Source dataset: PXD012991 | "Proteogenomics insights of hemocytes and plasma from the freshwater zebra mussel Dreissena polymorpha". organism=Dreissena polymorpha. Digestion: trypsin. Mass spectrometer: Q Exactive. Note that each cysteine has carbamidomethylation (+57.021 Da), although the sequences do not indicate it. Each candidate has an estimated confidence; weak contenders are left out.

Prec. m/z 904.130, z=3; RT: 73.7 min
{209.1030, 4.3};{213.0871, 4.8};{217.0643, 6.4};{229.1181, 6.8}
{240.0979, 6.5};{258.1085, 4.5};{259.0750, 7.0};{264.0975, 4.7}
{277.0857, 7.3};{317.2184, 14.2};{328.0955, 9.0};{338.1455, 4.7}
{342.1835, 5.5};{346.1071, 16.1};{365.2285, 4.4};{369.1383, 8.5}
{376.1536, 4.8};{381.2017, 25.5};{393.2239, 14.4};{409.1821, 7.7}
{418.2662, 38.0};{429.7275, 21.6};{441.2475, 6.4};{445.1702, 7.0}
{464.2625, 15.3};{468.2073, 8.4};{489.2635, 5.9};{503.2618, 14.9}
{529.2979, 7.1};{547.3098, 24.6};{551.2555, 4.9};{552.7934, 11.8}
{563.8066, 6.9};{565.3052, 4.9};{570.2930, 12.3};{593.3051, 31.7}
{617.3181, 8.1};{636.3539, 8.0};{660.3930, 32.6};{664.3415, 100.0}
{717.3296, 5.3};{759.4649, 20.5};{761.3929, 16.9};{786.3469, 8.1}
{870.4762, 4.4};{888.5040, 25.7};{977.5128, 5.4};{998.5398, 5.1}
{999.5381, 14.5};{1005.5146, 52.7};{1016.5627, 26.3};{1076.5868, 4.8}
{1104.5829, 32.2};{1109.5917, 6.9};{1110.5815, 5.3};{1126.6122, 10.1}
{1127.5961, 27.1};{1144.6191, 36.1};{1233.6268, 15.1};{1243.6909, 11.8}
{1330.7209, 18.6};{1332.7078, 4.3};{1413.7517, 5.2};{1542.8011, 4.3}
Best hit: AAIHAEAPPFVEM[Oxidation]SVQQEVLETGIK (0.99)
Elemental formula: C120H192N30O39S
Monoisotopic mass: 2709.3684 Da
Matched intensity: 86%
Backbone bonds with an ion: 19 of 24
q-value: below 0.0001
Protein: ATP synthase subunit beta (DPMN_063231, A0A9D4HJY7)
Position in protein: 159-183
Organism: Dreissena polymorpha
Precursor neutral mass: 2709.368 Da
Order not shown by the fragments: A1-H4, G23-K25
Peak assignments: 317.2184 (y3), 418.2662 (y4), 547.3098 (y5), 660.3930 (y6), 759.4649 (y7), 888.5040 (y8), 1016.5627 (y9), 1144.6191 (y10), 1243.6909 (y11), 1330.7209 (y12), 393.2239 (b4), 464.2625 (b5), 593.3051 (b6), 664.3415 (b7), 761.3929 (b8), 381.2017 (b8²⁺), 429.7275 (b9²⁺), 1005.5146 (b10), 503.2618 (b10²⁺), 1104.5829 (b11), 552.7934 (b11²⁺), 1233.6268 (b12), 617.3181 (b12²⁺), 529.2979 (y5-H2O), 999.5381 (y9-NH3), 1126.6122 (y10-H2O), 1127.5961 (y10-NH3), 563.8066 (y10-H2O²⁺), 1413.7517 (y13-CH4SO), 1542.8011 (y14-CH4SO), 365.2285 (a4), 565.3052 (a6), 1076.5868 (a11), 209.1030 (int(HA)), 229.1181 (int(VE)), 240.0979 (int(QE-H2O)), 258.1085 (int(QE)), 259.0750 (int(EM[Oxidation]-H2O)), 277.0857 (int(EM[Oxidation])), 338.1455 (int(HAE)), 342.1835 (int(PPF)), 376.1536 (int(VEM[Oxidation])), 409.1821 (int(HAEA)), 441.2475 (int(PPFV)), 570.2930 (int(PPFVE)), 717.3296 (int(PPFVEM[Oxidation]))